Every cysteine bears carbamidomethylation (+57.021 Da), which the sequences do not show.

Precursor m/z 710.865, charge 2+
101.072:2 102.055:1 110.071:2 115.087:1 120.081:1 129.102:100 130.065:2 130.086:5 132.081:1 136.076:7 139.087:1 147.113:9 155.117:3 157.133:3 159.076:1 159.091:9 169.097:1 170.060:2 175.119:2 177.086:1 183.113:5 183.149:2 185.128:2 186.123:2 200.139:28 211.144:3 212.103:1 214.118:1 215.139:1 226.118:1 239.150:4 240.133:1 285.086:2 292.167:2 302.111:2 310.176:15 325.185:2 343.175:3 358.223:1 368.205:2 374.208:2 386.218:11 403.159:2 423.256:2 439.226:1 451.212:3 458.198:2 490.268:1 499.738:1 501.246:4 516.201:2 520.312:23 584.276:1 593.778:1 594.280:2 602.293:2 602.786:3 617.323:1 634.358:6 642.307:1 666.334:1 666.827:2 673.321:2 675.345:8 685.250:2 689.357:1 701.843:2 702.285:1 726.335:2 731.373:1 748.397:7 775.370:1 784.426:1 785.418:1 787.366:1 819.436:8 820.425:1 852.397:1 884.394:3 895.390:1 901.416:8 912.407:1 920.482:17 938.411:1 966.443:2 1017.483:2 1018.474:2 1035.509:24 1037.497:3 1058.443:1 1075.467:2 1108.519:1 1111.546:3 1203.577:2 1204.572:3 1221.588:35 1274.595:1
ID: AKWDTANNPLYK
Confidence in the match: high, 99%
Molecular formula: C65H97N17O19 | Intensity explained: 82% | Bond coverage: 11 of 11 | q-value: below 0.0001
Assigned peaks: 129.102 y1-H2O+, 130.086 y1-NH3+, 136.076 immonium Y, 147.113 y1+, 159.091 immonium W, 183.113 b2-NH3+, 183.149 int PL-CO, 200.139 b2+, 211.144 int PL, 212.103 int NP, 292.167 y2-H2O+, 302.111 int WD, 310.176 y2+, 325.185 int NPL, 358.223 a3+, 368.205 b3-H2O+, 374.208 int PLY, 386.218 b3+, 403.159 int WDT, 423.256 y3+, 451.212 b8++, 499.738 b9++, 501.246 b4+, 520.312 y4+, 584.276 b5-H2O+, 602.293 b5+, 602.786 y10-NH3++, 617.323 y5-NH3+, 634.358 y5+, 666.334 y11-H2O++, 666.827 y11-NH3++, 675.345 y11++, 731.373 y6-NH3+, 748.397 y6+, 787.366 b7+, 819.436 y7+, 884.394 b8-NH3+, 901.416 b8+, 920.482 y8+, 1018.474 y9-NH3+, 1035.509 y9+, 1111.546 b10+, 1203.577 y10-H2O+, 1204.572 y10-NH3+, 1221.588 y10+

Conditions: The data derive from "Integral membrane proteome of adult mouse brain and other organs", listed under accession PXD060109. The specimen is from Mus musculus. Sample conditions: genotype: wild type; material: spleen; extract: integral membrane fraction (carbonate-extracted); time: adult. Protein cleavage by trypsin.